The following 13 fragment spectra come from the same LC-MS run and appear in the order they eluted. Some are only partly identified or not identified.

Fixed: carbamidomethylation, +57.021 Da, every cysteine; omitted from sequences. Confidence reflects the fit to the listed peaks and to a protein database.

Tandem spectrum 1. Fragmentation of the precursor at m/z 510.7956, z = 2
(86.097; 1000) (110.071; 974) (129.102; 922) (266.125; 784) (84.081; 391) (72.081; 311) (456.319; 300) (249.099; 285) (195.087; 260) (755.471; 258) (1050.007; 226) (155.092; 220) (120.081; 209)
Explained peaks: y4 = 456.319 | y7 +PTT = 755.471 | b2 +HQ = 266.125 | y1-H2O = 129.102 | b2-NH3 = 249.099 | immonium V = 72.081 | immonium K-NH3 = 84.081 | immonium L/I = 86.097 | immonium H = 110.071
First choice: HQPTTPLVK, 90%
Theoretical neutral mass: 1019.5764 Da; Mass error: +0.3 ppm; Precursor neutral mass: 1019.577 Da

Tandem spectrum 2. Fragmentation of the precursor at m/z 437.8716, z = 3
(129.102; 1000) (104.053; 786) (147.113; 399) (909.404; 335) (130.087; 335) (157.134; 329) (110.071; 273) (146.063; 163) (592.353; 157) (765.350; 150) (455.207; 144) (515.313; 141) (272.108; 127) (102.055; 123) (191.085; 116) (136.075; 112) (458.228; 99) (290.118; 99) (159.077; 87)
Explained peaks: y1 +K = 147.113 | y4 +HSS = 458.228 | y7 +GSY = 765.350 | y9 +GS = 909.404 | y9++ = 455.207 | b3 +MSA = 290.118 | y1-H2O = 129.102 | y1-NH3 = 130.087 | b3-H2O = 272.108 | a2 = 191.085 | internal SA = 159.077 | immonium M = 104.053 | immonium H = 110.071 | immonium Y = 136.075
First choice: MSAIGSGSYHSSK, 90%
Theoretical neutral mass: 1310.5925 Da; Mass error: +0.4 ppm; Precursor neutral mass: 1310.593 Da

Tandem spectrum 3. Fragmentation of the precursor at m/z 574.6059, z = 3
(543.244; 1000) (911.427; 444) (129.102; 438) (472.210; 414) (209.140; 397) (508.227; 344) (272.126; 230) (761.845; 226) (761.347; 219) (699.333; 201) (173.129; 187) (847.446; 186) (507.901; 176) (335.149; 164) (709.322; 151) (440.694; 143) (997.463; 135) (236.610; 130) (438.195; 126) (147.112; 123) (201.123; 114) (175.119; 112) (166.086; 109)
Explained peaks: y1 +R = 175.119 | y2 +C = 335.149 | y3 +H = 472.210 | y3++ = 236.610 | y4 +A = 543.244 | y4++ = 272.126 | y6 +GV = 699.333 | y9 +PSN = 997.463 | y14++ = 761.347 | y14+++ = 507.901 | b2 +VT = 201.123 | a2 = 173.129 | internal PPNE = 438.195 | y14++ isotope = 761.845
First choice: VTPPNESPSNGVAHCR, 90%
Theoretical neutral mass: 1720.7951 Da; Mass error: +0.4 ppm; Precursor neutral mass: 1720.796 Da

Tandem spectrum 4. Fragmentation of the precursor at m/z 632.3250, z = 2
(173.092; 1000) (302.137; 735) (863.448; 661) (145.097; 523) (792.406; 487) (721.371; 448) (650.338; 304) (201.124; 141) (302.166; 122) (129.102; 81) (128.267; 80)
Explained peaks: y6 = 650.338 | y7 +A = 721.371 | y8 +A = 792.406 | y9 +A = 863.448 | b2 +TA = 173.092 | b3 +E = 302.137 | y1-H2O = 129.102 | a2 = 145.097 | internal TV = 201.124
First choice: TAEVAAATSDTVK, 99%
Theoretical neutral mass: 1262.6354 Da; Mass error: +0.0 ppm; Precursor neutral mass: 1262.635 Da

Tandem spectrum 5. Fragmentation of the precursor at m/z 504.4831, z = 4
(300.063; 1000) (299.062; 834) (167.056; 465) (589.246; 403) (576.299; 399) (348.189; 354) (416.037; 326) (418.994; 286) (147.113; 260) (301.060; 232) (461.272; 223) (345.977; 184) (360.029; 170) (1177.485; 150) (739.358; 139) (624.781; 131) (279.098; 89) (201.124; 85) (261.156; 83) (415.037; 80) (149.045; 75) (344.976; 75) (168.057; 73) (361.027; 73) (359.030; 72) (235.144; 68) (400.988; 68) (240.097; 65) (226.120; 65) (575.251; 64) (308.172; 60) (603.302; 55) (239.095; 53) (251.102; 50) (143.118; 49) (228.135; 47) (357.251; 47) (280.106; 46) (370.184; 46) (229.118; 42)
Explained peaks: y1 +K = 147.113 | y2 +N = 261.156 | y3 +S = 348.189 | y4 +I = 461.272 | y5 +D = 576.299 | y6 +Y = 739.358 | y6++ = 370.184 | b3 +GIH = 308.172 | b12 = 1177.485 | b12++ = 589.246 | a2 = 143.118
First choice: GIHGEHSESEGGVYDISNK, 90%
Theoretical neutral mass: 2013.9028 Da; Mass error: +0.2 ppm; Precursor neutral mass: 2013.903 Da

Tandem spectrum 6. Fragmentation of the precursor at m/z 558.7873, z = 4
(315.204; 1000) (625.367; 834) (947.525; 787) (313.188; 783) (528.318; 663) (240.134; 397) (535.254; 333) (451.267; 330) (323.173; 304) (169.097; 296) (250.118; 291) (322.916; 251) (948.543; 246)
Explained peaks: y3 +PAK = 315.204 | y6 +AAA = 528.318 | y7 +P = 625.367 | y7++ = 313.188 | y11 = 947.525 | b4 = 535.254 | a2 = 250.118 | internal PA = 169.097 | internal APA = 240.134 | internal PGPA = 323.173
First choice: NYKEVTGSDYKPGPAPAAAPAK, 60%; or another sequence or form, 40%
Precursor neutral mass: 2231.120 Da

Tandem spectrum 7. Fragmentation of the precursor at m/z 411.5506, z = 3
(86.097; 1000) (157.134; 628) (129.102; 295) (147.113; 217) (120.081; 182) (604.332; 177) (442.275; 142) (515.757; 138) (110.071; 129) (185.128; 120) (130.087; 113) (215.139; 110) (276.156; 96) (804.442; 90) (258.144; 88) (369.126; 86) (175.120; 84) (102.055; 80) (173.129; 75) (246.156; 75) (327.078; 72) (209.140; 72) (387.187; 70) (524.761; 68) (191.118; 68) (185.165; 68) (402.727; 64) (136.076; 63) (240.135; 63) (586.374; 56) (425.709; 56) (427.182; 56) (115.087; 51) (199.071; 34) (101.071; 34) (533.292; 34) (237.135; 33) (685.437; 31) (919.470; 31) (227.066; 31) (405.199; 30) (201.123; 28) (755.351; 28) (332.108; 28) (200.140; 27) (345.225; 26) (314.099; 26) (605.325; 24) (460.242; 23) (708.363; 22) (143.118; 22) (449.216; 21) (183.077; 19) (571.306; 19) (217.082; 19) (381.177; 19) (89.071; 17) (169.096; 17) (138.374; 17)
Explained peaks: y1 +K = 147.113 | y2 +E = 276.156 | y3 +E = 405.199 | y4 +K = 533.292 | y5 +A = 604.332 | y7 +SL = 804.442 | y7++ = 402.727 | y8 +D = 919.470 | y8++ = 460.242 | y9++ +E = 524.761 | b2 +AL = 185.128 | y1-H2O = 129.102 | y1-NH3 = 130.087 | y2-H2O = 258.144 | y3-H2O = 387.187 | y9-H2O++ = 515.757 | a2 = 157.134 | internal SL-CO = 173.129 | internal AK = 200.140 | internal SL = 201.123 | internal EDS-H2O = 314.099 | internal EDS = 332.108 | immonium L/I = 86.097 | immonium E = 102.055
First choice: ALEDSLAKEEK, 99%
Theoretical neutral mass: 1231.6296 Da; Mass error: +0.3 ppm; Precursor neutral mass: 1231.630 Da

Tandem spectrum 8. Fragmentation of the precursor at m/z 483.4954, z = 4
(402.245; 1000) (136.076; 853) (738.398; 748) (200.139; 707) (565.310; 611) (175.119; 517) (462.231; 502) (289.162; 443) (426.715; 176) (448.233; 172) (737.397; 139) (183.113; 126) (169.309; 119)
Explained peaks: y1 +R = 175.119 | y2 +N = 289.162 | y3 +L = 402.245 | y4 +Y = 565.310 | b8++ = 426.715 | b9++ +A = 462.231 | immonium Y = 136.076
First choice: KDDVLSHGAVTNEYLNR, 90%
Theoretical neutral mass: 1929.9545 Da; Mass error: -1.0 ppm; Precursor neutral mass: 1929.952 Da

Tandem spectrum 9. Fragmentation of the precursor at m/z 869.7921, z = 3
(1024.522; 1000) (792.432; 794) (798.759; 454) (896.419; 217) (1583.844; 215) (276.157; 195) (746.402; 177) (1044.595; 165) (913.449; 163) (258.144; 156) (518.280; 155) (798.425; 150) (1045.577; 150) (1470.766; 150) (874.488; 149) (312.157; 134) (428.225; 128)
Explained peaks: y2 +EK = 276.157 | y4 +LE = 518.280 | y6 +VE = 746.402 | y7 +K = 874.488 | y9 +AV = 1044.595 | y14 = 1583.844 | y14++ = 792.432 | y22+++ = 798.425 | b4 = 428.225 | b9 = 896.419 | b10 +K = 1024.522 | y2-H2O = 258.144 | internal PVD = 312.157
First choice: VDGRPGENAKPVDLDAVKVELEEK, 90%
Theoretical neutral mass: 2606.3552 Da; Mass error: -0.3 ppm; Precursor neutral mass: 2606.354 Da

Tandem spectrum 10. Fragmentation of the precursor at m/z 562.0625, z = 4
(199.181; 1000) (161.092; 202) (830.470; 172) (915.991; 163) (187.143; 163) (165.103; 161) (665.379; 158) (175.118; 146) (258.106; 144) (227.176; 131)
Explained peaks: y1 +R = 175.118 | y7 = 830.470 | y16++ = 915.991 | b2 +II = 227.176 | a2 = 199.181
First choice: IITSSLATEEELKAIDKEVR, 90%
Theoretical neutral mass: 2244.2213 Da; Mass error: -0.2 ppm; Precursor neutral mass: 2244.221 Da

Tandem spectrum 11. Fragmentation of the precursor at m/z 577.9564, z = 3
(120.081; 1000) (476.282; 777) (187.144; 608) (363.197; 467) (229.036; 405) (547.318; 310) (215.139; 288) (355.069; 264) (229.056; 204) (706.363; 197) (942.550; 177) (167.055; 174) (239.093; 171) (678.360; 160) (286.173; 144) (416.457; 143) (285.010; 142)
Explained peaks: y3 +TSR = 363.197 | y4 +L = 476.282 | y5 +A = 547.318 | y6 +M = 678.360 | b6 = 706.363 | internal LT-CO = 187.144 | internal LT = 215.139 | internal ALT = 286.173 | immonium F = 120.081
First choice: KVFAMEFSNMALTSR, 90%
Theoretical neutral mass: 1730.8484 Da; Mass error: -0.6 ppm; Precursor neutral mass: 1730.847 Da

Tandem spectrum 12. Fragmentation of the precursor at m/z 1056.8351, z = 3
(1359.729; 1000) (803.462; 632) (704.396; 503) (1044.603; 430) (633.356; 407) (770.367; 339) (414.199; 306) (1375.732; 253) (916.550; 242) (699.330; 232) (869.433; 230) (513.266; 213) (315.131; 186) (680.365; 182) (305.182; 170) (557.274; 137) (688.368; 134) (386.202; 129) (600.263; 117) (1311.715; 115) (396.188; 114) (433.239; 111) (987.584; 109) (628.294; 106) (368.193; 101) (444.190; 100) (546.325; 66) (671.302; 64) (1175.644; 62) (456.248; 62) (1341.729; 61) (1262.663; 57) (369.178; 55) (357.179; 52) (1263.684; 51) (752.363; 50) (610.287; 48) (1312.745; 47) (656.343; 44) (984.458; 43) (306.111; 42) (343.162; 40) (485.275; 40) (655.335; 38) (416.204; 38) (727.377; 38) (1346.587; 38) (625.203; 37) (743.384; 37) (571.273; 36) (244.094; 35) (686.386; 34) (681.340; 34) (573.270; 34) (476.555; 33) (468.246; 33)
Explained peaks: y3 +GTK = 305.182 | y4 +Q = 433.239 | y5 +L = 546.325 | y6 +S = 633.356 | y7 +A = 704.396 | y8 +V = 803.462 | y9 +I = 916.550 | y10 +A = 987.584 | y11 +G = 1044.603 | y12 +M = 1175.644 | y14 +PS = 1359.729 | y14++ = 680.365 | b4 = 315.131 | b5 +V = 414.199 | b6 +V = 513.266 | b7 +D = 628.294 | b8 +A = 699.330 | b9 +A = 770.367 | b10 +V = 869.433 | b11 +D = 984.458 | b15 = 1346.587 | y7-H2O = 686.386 | y14-H2O = 1341.729 | b5-H2O = 396.188 | b7-H2O = 610.287 | b9-H2O = 752.363 | a5 = 386.202 | a6 = 485.275 | internal GAD = 244.094 | internal SMS = 306.111 | internal GADV = 343.162 | internal VDAA = 357.179 | internal QPSM = 444.190 | internal PSMGAI = 557.274
First choice: AGADVVDAAVDSMSGM(+15.99)TSQPSMGAIVASLQGTK, 80%; or AGADVVDAAVDSM(+15.99)SGMTSQPSMGAIVASLQGTK, 15%
Precursor neutral mass: 3167.483 Da

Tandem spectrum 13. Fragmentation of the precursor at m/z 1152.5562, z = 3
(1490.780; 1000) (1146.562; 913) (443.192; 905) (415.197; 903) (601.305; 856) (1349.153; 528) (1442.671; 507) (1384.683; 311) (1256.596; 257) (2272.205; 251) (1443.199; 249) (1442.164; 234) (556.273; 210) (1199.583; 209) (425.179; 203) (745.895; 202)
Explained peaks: y5 = 601.305 | y12 = 1490.780 | y12++ = 745.895 | y22++ = 1349.153 | y23++ +A = 1384.683 | y24++ +D = 1442.164 | b4-NH3 = 443.192 | b5-NH3 = 556.273 | precursor-H2O+++ = 1146.562 | y24++ isotope = 1442.671
First choice: QPSFLDASVDTYFIDEHPELFQFKPSQNR, 60%; or another sequence or form, 40%
Precursor neutral mass: 3454.647 Da

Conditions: Taxon: Caenorhabditis elegans. Conditions of this sample: material: whole animals, neuronal proteins labelled by TurboID; genotype: pkc-1(nj3) loss of function; pan-neuronal TurboID; time: young adult; extract: streptavidin-enriched proteins, total peptides. The protease used was trypsin. The instrument was Q Exactive HF, and the fragmentation method was HCD.